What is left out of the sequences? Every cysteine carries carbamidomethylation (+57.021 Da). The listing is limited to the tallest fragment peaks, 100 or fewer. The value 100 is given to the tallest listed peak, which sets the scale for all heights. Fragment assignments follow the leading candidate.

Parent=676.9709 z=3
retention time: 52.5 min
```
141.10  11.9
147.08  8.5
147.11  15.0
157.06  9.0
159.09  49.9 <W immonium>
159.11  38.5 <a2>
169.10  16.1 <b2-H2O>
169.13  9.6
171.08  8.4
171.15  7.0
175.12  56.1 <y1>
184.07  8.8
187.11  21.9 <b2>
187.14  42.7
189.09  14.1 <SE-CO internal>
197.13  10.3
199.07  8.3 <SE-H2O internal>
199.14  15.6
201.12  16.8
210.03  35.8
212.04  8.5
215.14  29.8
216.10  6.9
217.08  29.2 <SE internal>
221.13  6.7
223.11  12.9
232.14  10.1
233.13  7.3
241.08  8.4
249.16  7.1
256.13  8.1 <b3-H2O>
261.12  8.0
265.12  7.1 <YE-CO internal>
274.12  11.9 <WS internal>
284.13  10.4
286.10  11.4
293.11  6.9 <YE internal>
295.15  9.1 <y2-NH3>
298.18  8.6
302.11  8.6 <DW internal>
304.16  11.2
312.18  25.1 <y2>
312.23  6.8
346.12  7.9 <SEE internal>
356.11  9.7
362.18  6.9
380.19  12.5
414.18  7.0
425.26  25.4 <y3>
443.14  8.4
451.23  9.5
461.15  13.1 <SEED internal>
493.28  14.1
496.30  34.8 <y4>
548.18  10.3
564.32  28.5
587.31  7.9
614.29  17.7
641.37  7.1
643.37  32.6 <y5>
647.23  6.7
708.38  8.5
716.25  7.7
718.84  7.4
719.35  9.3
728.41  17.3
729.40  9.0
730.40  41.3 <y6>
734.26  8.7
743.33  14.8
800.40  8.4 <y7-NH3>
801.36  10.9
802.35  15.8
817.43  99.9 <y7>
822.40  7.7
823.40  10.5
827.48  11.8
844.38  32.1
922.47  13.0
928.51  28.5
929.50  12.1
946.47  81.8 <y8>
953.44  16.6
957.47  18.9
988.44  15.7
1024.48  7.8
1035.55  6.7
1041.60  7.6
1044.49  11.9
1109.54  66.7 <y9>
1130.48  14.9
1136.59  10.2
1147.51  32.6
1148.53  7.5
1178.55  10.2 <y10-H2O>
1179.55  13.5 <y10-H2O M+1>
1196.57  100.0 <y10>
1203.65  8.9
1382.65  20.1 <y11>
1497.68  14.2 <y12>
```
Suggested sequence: VSSEEDWSYESSFALHR
Reliability: near certain, 99%
Modifications: none | Elemental formula: C89H125N23O32 | Matched intensity: 50% | Cleavages seen: 13 of 16 | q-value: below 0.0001 | Measured neutral mass: 2027.891 Da

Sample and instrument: Species: Ovis aries. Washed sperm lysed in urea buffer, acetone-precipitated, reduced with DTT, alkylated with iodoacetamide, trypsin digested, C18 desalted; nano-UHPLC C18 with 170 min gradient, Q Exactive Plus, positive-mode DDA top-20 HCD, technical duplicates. Experimental condition: strain: hair sheep. The peptides result from digestion with trypsin. What were the spectra measured on? Q Exactive Plus.